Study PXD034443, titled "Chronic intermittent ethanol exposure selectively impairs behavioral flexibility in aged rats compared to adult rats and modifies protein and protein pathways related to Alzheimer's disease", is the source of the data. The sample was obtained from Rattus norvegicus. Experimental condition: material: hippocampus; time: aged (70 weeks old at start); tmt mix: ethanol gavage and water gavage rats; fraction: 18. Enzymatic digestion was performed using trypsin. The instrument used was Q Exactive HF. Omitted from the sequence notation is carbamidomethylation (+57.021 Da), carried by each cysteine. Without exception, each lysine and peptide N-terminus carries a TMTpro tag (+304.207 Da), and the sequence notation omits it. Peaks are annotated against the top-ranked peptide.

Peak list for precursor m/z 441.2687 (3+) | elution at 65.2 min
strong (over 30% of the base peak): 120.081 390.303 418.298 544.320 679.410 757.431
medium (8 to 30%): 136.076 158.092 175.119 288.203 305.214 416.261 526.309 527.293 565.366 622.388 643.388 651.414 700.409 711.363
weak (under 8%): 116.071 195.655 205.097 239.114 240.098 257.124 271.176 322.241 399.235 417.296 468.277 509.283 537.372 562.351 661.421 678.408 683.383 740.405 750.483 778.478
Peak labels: 175.12 = y1; 288.20 = y2; 416.26 = y3; 544.32 = y4; 643.39 = y5; 700.41 = y6; 757.43 = y7; 418.30 = b1; 565.37 = b2; 622.39 = b3; 679.41 = b4; 778.48 = b5; 158.09 = y1-NH3; 271.18 = y2-NH3; 399.24 = y3-NH3; 526.31 = y4-H2O; 527.29 = y4-NH3; 683.38 = y6-NH3; 740.41 = y7-NH3; 390.30 = a1; 537.37 = a2; 651.41 = a4; 750.48 = a5; 205.10 = internal FG; 257.12 = internal QQ; 120.08 = imm F; 305.21 = intact tag
Peptide candidates:
#1 IFGGVQQLR (99%)
Modifications: only the fixed ones
Chemical formula: C54[13C]7H101N15[15N]2O15
Monoisotopic mass: 1320.7839 Da
Precursor error: +0.3 ppm
Share of listed intensity explained: 90%
Bond coverage: 8 of 8
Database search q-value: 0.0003
From protein: Voltage-dependent calcium channel subunit alpha-2/delta-2 (Cacna2d2, Q8CFG6)
Residues: 90-98
Taxon: Rattus norvegicus
Neutral mass: 1320.784 Da